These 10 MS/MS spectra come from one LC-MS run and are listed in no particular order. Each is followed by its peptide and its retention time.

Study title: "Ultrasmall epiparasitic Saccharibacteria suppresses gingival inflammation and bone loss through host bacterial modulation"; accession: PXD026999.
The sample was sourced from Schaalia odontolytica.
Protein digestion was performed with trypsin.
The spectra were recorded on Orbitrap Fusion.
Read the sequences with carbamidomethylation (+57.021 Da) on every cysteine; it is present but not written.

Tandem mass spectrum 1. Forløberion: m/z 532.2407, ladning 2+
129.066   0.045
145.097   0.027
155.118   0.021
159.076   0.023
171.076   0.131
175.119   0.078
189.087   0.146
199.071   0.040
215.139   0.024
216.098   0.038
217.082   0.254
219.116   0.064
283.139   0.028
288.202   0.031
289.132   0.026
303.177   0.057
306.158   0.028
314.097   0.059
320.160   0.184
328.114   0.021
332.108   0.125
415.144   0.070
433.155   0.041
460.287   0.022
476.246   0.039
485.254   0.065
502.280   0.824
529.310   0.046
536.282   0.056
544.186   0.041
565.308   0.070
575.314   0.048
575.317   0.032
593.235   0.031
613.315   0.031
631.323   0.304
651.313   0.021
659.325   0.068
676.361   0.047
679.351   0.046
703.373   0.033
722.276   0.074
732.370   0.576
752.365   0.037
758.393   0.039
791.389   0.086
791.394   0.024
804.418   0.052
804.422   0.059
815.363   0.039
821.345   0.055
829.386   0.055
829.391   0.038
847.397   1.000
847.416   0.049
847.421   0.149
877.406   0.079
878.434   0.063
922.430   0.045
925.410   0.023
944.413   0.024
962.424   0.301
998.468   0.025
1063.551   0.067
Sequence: TDDTEPVMR [high]
Ions assigned:
175.119	y1
306.158	y2
502.280	y4
631.323	y5
732.370	y6
847.397	y7
962.424	y8
217.082	b2
332.108	b3
433.155	b4
289.132	y2-NH3
485.254	y4-NH3
613.315	y5-H2O
829.386	y7-H2O
944.413	y8-H2O
199.071	b2-H2O
314.097	b3-H2O
415.144	b4-H2O
544.186	b5-H2O
189.087	a2
RT: 124.6 min

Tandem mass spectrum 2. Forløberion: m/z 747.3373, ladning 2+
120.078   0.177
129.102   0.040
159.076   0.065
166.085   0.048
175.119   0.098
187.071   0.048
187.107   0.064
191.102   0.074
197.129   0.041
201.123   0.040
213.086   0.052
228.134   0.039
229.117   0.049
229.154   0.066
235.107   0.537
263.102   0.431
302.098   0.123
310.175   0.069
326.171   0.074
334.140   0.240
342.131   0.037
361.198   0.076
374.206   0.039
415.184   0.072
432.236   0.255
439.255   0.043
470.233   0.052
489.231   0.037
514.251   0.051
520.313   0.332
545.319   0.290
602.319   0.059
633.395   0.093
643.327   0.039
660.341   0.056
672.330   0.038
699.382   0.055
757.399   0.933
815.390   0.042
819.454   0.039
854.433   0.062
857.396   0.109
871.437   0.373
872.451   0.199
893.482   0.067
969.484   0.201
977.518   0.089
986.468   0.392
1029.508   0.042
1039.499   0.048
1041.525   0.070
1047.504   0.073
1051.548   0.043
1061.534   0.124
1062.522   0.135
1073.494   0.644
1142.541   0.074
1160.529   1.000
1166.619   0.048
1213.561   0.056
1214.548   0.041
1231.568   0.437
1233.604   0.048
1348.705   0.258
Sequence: DFASSDNPDIAWR [high]
Ions assigned:
175.119	y1
361.198	y2
432.236	y3
545.319	y4
660.341	y5
757.399	y6
871.437	y7
986.468	y8
1073.494	y9
1160.529	y10
1231.568	y11
263.102	b2
334.140	b3
1213.561	y11-H2O
1214.548	y11-NH3
235.107	a2
159.076	int(AS)
201.123	int(DI-CO)
213.086	int(PD)
229.117	int(DI)
326.171	int(PDI)
RT: 152.0 min

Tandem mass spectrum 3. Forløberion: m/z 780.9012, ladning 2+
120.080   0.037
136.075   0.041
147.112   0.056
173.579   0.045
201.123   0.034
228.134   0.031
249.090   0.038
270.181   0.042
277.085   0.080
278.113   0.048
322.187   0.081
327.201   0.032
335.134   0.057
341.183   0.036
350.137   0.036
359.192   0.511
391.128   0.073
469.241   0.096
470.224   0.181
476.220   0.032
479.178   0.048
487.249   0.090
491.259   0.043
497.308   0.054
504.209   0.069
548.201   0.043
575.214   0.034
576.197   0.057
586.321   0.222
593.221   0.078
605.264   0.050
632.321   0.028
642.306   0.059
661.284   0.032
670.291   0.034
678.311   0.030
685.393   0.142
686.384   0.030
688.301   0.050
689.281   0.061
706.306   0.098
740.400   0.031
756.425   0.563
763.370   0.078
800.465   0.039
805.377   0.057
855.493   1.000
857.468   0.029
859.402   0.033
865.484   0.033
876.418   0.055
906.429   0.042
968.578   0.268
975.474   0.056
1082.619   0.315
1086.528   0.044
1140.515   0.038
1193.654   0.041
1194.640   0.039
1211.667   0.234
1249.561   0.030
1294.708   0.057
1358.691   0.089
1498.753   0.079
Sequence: TTM[Oxidation]ENIVAVVQPDK [high]
Ions assigned:
147.112	y1
359.192	y3
487.249	y4
586.321	y5
685.393	y6
756.425	y7
855.493	y8
968.578	y9
1082.619	y10
1211.667	y11
1358.691	y12
350.137	b3
479.178	b4
593.221	b5
706.306	b6
805.377	b7
876.418	b8
975.474	b9
341.183	y3-H2O
469.241	y4-H2O
470.224	y4-NH3
1193.654	y11-H2O
1194.640	y11-NH3
575.214	b5-H2O
576.197	b5-NH3
642.306	b6-CH4SO
688.301	b6-H2O
689.281	b6-NH3
678.311	a6
228.134	int(NI)
249.090	int(TM[Oxidation])
270.181	int(VAV)
277.085	int(M[Oxidation]E)
327.201	int(NIV)
391.128	int(M[Oxidation]EN)
504.209	int(M[Oxidation]ENI)
RT: 140.7 min

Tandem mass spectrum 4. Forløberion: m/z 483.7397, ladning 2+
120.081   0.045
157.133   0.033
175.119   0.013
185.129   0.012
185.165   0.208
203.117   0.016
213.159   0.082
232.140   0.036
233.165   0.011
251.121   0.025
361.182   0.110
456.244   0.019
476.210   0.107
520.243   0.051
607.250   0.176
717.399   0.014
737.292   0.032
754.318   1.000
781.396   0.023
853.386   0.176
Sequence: IVFMDEGR [high]
Ions assigned:
175.119	y1
232.140	y2
361.182	y3
476.210	y4
607.250	y5
754.318	y6
853.386	y7
213.159	b2
737.292	y6-NH3
185.165	a2
120.081	immonium F
RT: 155.5 min

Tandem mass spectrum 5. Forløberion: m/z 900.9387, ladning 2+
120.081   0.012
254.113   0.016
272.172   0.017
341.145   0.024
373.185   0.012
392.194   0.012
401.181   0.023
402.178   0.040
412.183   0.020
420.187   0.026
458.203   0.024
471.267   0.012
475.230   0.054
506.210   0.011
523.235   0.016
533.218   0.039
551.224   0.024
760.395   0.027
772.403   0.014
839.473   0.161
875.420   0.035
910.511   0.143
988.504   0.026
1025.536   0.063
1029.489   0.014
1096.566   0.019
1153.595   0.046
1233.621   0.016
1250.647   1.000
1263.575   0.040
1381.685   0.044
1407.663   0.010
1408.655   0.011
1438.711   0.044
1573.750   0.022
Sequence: SGAFGMPGADAPTGLAQPR [high]
Ions assigned:
272.172	y2
471.267	y4
839.473	y8
910.511	y9
1025.536	y10
1096.566	y11
1153.595	y12
1250.647	y13
1381.685	y14
1438.711	y15
420.187	b5
551.224	b6
1233.621	y13-NH3
402.178	b5-H2O
533.218	b6-H2O
392.194	a5
523.235	a6
341.145	int(PGAD)
412.183	int(PGADA)
120.081	immonium F
RT: 152.5 min

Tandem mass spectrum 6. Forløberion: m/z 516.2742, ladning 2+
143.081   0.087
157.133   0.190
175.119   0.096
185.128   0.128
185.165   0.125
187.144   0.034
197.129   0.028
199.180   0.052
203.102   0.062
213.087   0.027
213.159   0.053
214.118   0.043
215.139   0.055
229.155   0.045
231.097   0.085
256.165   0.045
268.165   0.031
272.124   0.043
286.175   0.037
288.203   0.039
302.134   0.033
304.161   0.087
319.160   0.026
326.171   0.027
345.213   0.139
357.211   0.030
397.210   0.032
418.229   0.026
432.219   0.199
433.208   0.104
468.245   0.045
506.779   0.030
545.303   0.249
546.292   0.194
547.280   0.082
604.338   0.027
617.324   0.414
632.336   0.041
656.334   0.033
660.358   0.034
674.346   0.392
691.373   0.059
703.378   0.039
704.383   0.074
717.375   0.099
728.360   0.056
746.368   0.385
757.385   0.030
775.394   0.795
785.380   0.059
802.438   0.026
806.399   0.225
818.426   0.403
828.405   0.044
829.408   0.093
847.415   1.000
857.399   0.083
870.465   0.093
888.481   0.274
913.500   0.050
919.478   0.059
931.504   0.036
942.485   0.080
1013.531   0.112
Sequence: ALTEALEER [high]
Ions assigned:
175.119	y1
304.161	y2
433.208	y3
546.292	y4
617.324	y5
746.368	y6
847.415	y7
185.128	b2
286.175	b3
728.360	y6-H2O
829.408	y7-H2O
942.485	y8-H2O
268.165	b3-H2O
397.210	b4-H2O
468.245	b5-H2O
157.133	a2
302.134	int(TEA)
RT: 145.3 min

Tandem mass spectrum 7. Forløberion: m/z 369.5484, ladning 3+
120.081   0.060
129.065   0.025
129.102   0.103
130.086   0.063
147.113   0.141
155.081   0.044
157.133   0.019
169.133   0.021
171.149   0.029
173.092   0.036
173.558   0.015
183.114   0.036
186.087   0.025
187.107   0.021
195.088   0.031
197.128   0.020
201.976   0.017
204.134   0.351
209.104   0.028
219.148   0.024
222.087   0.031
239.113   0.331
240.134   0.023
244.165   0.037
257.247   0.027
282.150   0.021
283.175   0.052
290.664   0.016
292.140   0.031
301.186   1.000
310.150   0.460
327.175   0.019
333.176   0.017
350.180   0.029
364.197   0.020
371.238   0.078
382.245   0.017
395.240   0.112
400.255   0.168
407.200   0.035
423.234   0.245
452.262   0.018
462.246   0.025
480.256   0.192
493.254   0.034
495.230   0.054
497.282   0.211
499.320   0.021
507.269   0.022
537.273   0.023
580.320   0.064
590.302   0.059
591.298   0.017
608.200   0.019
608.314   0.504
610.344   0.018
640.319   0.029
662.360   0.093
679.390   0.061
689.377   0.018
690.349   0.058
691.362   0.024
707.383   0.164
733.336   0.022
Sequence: THAIGQVVPGK [high]
Ions assigned:
147.113	y1
204.134	y2
301.186	y3
400.255	y4
499.320	y5
239.113	b2
310.150	b3
423.234	b4
480.256	b5
608.314	b6
707.383	b7
129.102	y1-H2O
130.086	y1-NH3
187.107	y2-NH3
283.175	y3-H2O
382.245	y4-H2O
292.140	b3-H2O
462.246	b5-H2O
590.302	b6-H2O
689.377	b7-H2O
395.240	a4
452.262	a5
580.320	a6
679.390	a7
155.081	int(PG)
169.133	int(VP-CO)
186.087	int(GQ)
197.128	int(VP)
209.104	int(HA)
RT: 156.7 min

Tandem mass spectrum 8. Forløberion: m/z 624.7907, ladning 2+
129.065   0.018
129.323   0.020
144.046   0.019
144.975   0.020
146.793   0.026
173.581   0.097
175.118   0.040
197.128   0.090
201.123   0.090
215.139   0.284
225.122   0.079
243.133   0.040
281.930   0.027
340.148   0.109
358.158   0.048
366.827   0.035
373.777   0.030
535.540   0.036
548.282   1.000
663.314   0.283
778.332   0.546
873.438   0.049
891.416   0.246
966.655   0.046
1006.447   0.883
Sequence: EIDLDDPFER [high]
Ions assigned:
175.118	y1
548.282	y4
663.314	y5
778.332	y6
891.416	y7
1006.447	y8
243.133	b2
358.158	b3
225.122	b2-H2O
340.148	b3-H2O
215.139	a2
RT: 184.2 min

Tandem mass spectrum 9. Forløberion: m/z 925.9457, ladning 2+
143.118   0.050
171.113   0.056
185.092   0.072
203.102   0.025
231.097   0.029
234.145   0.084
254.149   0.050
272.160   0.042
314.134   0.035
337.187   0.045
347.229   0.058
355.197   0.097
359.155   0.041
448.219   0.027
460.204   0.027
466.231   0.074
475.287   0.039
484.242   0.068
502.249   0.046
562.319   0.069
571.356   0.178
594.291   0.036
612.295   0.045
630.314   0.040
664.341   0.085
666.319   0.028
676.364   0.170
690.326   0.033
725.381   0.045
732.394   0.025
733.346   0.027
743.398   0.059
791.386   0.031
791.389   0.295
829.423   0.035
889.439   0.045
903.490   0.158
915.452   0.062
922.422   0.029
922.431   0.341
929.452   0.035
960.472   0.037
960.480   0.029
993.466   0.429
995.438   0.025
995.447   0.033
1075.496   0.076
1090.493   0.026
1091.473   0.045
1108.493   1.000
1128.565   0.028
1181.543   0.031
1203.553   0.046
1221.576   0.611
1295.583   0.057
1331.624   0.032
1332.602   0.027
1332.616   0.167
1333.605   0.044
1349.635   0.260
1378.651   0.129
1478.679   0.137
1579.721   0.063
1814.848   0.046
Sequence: GLTTEQLDAMDNSQLSK [high]
Ions assigned:
234.145	y2
347.229	y3
475.287	y4
562.319	y5
676.364	y6
791.389	y7
922.431	y8
993.466	y9
1108.493	y10
1221.576	y11
1349.635	y12
1478.679	y13
1579.721	y14
171.113	b2
272.160	b3
502.249	b5
630.314	b6
743.398	b7
929.452	b9
1090.493	y10-H2O
1091.473	y10-NH3
1331.624	y12-H2O
1332.616	y12-NH3
666.319	y12-H2O^2
254.149	b3-H2O
355.197	b4-H2O
484.242	b5-H2O
612.295	b6-H2O
725.381	b7-H2O
143.118	a2
185.092	int(TT-H2O)
203.102	int(TT)
231.097	int(TE)
359.155	int(TEQ)
460.204	int(TTEQ)
RT: 140.9 min

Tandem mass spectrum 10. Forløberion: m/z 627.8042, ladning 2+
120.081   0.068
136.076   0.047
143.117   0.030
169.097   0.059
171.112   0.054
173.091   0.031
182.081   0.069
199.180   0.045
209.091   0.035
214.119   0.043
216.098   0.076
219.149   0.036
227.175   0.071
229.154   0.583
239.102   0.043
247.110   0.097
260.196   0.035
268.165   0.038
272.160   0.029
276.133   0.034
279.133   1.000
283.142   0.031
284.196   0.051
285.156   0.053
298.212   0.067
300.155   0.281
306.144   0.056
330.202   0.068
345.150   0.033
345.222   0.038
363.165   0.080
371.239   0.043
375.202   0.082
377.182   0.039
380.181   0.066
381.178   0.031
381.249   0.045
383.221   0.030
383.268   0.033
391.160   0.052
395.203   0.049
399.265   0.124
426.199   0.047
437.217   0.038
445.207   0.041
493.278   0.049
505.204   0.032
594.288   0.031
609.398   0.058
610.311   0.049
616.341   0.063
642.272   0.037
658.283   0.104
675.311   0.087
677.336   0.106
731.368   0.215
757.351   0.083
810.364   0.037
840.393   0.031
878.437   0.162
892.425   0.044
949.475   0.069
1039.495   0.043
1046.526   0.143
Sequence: [Gln->pyro-Glu]-QPPAFDQLEAR [fairly high]
Ions assigned:
375.202	y3
616.341	y5
731.368	y6
878.437	y7
949.475	y8
1046.526	y9
209.091	b2
306.144	b3
377.182	b4
120.081	immonium F
RT: 119.5 min